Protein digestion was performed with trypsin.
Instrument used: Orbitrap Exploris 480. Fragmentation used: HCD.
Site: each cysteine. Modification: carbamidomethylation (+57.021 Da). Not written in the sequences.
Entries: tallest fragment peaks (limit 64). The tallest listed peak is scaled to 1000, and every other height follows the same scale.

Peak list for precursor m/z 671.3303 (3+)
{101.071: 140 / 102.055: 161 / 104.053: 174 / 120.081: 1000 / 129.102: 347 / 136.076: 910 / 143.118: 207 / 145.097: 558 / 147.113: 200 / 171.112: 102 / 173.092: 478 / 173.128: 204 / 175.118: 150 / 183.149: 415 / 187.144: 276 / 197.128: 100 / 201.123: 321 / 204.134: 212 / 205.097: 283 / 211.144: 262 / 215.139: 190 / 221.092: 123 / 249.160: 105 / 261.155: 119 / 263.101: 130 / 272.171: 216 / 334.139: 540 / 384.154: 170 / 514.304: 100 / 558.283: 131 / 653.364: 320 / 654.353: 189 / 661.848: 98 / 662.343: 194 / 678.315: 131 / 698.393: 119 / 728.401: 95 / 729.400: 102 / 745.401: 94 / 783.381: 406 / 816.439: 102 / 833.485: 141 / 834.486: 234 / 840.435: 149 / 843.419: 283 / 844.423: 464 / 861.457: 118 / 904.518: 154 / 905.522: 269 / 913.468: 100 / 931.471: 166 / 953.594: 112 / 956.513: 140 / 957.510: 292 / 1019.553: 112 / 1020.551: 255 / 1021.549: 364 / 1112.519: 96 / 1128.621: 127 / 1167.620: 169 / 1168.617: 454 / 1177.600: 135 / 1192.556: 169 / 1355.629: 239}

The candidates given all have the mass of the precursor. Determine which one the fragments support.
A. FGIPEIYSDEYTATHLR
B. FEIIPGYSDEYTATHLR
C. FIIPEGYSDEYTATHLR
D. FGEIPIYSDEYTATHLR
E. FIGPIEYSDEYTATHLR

D (FGEIPIYSDEYTATHLR). Tally of matched b and y ions: 7 for A, 6 for B, 7 for C, 9 for D and 7 for E.

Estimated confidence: secure
Ion assignments: 175.12 -> y1, 698.39 -> y6, 861.46 -> y7, 1192.56 -> y10, 1355.63 -> y11, 678.32 -> y11++, 783.38 -> y13++, 205.10 -> b2, 334.14 -> b3, 844.42 -> y7-NH3, 102.06 -> imm(E), 120.08 -> imm(F), 136.08 -> imm(Y)